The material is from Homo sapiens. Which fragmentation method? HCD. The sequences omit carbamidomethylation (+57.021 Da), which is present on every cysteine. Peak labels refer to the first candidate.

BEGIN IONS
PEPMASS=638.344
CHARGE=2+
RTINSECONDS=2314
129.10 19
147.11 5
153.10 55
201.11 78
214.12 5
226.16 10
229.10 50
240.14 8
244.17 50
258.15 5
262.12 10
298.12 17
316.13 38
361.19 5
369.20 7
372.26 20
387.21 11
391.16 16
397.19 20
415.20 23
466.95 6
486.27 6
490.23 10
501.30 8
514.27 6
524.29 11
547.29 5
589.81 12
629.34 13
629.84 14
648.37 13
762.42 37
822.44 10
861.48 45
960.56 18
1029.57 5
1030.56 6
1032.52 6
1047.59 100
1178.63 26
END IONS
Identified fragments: 147.11 is y1, 244.17 is y2, 372.26 is y3, 501.30 is y4, 648.37 is y5, 762.42 is y6, 861.48 is y7, 960.56 is y8, 1047.59 is y9, 524.29 is y9 2+, 1178.63 is y10, 589.81 is y10 2+, 229.10 is b2, 316.13 is b3, 415.20 is b4, 514.27 is b5, 1032.52 is b9, 129.10 is y1-H2O, 226.16 is y2-H2O, 1029.57 is y9-H2O, 1030.56 is y9-NH3, 298.12 is b3-H2O, 397.19 is b4-H2O, 201.11 is a2, 387.21 is a4, 486.27 is a5, 629.34 is prec-H2O 2+, 629.84 is prec-NH3 2+, 214.12 is internal-VN, 240.14 is internal-EK-H2O, 258.15 is internal-EK, 262.12 is internal-NF, 361.19 is internal-VNF, 391.16 is internal-NFE, 490.23 is internal-VNFE
Top hit: PMSVVNFEKPK
ID confidence: high
Formula: C58H94N14O16S
Cleavages seen: 10 of 10
From protein: Large ribosomal subunit protein bL9m (MRPL9, Q9BYD2)
Taxon: Homo sapiens
Precursor neutral mass: 1274.673 Da